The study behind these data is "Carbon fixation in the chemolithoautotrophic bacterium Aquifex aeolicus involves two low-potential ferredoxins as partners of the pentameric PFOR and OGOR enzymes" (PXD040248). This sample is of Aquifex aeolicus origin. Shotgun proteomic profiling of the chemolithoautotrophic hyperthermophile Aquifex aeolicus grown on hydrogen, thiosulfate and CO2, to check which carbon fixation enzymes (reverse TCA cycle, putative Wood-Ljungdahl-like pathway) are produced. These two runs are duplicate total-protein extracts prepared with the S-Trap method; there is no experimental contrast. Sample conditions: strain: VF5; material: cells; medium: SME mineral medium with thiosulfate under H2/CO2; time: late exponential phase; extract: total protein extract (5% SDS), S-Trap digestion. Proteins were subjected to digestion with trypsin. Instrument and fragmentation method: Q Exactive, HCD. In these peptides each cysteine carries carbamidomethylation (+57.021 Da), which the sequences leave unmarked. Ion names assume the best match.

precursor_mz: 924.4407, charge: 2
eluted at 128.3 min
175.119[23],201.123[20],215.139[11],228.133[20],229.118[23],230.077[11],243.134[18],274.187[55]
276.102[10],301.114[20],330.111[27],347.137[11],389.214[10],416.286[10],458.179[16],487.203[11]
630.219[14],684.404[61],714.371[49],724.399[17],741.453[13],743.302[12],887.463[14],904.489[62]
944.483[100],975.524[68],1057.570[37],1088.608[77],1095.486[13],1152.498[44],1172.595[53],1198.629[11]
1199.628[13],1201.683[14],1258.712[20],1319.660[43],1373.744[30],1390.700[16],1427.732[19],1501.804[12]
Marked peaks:
mz,ion
175.119,y1 +R
274.187,y2 +V
724.399,y6
887.463,y7 +Y
944.483,y8 +G
1057.570,y9 +I
1172.595,y10 +D
1319.660,y11 +F
1390.700,y12 +A
229.118,b2 +VE
201.123,a2
301.114,int NDA
What it could be:
#1 VENDAFDIGYSYTVVR (secure, 99%)
Precursor error: -3.7 ppm
Intensity explained: 38%
Backbone bonds with an ion: 10 of 15
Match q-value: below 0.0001
Protein's organism: Aquifex aeolicus
Residues the ladder does not order: V1-E2, N3-D4, S11-V14